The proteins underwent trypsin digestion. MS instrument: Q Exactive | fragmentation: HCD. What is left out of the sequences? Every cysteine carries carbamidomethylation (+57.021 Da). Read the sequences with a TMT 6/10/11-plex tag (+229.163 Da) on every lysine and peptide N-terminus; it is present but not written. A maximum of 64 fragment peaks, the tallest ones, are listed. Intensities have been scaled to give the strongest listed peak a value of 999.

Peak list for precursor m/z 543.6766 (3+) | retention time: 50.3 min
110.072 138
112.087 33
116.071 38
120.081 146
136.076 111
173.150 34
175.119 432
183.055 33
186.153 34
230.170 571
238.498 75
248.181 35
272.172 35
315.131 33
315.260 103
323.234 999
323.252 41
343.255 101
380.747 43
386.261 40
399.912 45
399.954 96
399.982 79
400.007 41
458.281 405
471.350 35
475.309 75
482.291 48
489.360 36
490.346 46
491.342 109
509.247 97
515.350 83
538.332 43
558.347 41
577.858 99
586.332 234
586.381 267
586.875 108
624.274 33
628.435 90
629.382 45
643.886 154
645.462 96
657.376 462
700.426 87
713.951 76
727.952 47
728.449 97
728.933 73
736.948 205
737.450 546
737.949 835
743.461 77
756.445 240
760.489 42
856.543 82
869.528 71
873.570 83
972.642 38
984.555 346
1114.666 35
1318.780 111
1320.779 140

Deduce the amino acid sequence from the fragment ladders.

The precursor m/z of 543.6766 at charge 3+ translates to a neutral mass of 1628.008 Da.

y fragments, read from the C-terminus, starting with one water and one proton (19.018):
y1 175.119: +156.101 = R
y3 645.462: +470.343 = possibly K(+229.16) + L/I
y4 760.489: +115.027 = D
y5 873.570: +113.081 = L/I
y6 972.642: +99.072 = V
Last y -> MH+ (whole peptide): 656.37 = a gap, left open

b series, read from the N-terminus, starting from a proton (1.007):
b1 343.255: +342.248 = L/I with the terminal +229.16
b2 458.281: +115.026 = D
b4 657.376: +199.095 = possibly A + Q
b5 756.445: +99.069 = V
b6 869.528: +113.083 = L/I
b7 984.555: +115.027 = D
Last b ion to whole peptide (MH+, less water): 626.45 = a gap, left open

These singly charged ions give only part of the sequence: LD[199.095]VLD[470.343]R. Leu and Ile weigh the same, so both are written L.

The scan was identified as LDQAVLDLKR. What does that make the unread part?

Gap 199.095 -> QA (199.096)
Gap 470.343 -> LK[TMT6plex] (470.342)
The peptide's calculated mass is 1628.003 Da.

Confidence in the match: very high
Ions assigned: 175.119 is y1, 645.462 is y3, 323.234 is y3++, 760.489 is y4, 380.747 is y4++, 873.570 is y5, 972.642 is y6, 643.886 is y9++, 343.255 is b1, 458.281 is b2, 657.376 is b4, 756.445 is b5, 869.528 is b6, 984.555 is b7, 727.952 is b9++, 515.350 is y2-NH3, 628.435 is y3-NH3, 743.461 is y4-NH3, 856.543 is y5-NH3, 577.858 is y8-NH3++, 315.260 is a1, 558.347 is a3, 629.382 is a4, 728.449 is a5, 315.131 is int. DQA, 471.350 is int. LK, 112.087 is R-NH3 immonium, 230.170 is intact tag